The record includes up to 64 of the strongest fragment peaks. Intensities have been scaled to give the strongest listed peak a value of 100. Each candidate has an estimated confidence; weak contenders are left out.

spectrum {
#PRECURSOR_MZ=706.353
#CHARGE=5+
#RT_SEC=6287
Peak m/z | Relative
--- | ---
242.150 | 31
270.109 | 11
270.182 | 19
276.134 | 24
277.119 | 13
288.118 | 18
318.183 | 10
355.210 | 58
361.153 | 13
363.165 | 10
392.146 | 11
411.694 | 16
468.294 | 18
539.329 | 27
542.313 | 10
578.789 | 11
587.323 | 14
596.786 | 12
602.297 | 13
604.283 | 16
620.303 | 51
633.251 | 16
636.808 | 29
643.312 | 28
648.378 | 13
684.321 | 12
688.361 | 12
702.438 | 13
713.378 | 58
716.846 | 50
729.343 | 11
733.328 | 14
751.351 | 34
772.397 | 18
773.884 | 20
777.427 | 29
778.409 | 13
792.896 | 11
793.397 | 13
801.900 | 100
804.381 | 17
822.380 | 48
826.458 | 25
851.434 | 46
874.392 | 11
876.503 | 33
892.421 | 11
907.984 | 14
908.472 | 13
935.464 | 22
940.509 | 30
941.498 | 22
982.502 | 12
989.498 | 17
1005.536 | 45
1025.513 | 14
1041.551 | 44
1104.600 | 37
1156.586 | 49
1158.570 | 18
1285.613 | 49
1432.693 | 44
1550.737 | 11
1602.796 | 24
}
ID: FQSSAVMALQEASEAYLVGLFEDTNLC[+71.0371]AIHAK (confidence 99%)
Calculated monoisotopic mass: 3526.7112 Da | Taxon: Homo sapiens | Precursor neutral mass: 3526.729 Da | Stretches of unproven order: F1-Q2, S4-V6, Q10-A15, G19-L20, H30-K32
Assignments:
801.900 → y14^2
355.210 → y3
713.378 → y6
620.303 → b6
716.846 → y12^2
1156.586 → y10
1285.613 → y11
822.380 → b8
851.434 → y15^2
1041.551 → y9
1432.693 → y12
751.351 → b7
242.150 → int(LQ)
940.509 → y8
643.312 → y11^2
539.329 → y5
826.458 → y7
276.134 → b2
1602.796 → y14
935.464 → b9
270.182 → int(LVG)
468.294 → y4
288.118 → int(EAS)
804.381 → b8-18
989.498 → y17^2
907.984 → y16^2
733.328 → b7-18
277.119 → int(FE)
793.397 → y14-17^2
602.297 → b6-18
792.896 → y14-18^2
578.789 → y10^2
392.146 → int(FED)
1550.737 → b15
270.109 → int(EAS-18)
318.183 → int(GLF)
363.165 → b3

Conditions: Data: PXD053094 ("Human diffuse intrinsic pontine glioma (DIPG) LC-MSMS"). The sample was sourced from Homo sapiens. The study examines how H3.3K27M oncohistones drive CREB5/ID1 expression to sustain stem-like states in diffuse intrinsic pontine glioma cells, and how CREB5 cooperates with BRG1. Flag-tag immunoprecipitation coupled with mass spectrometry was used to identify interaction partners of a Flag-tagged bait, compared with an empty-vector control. Recorded for this sample: material: anti-Flag immunoprecipitate from whole-cell lysate; extract: Flag affinity pull-down, SDS-PAGE gel bands. Proteolytic enzyme: trypsin. Spectra were recorded on Q Exactive HF using HCD fragmentation.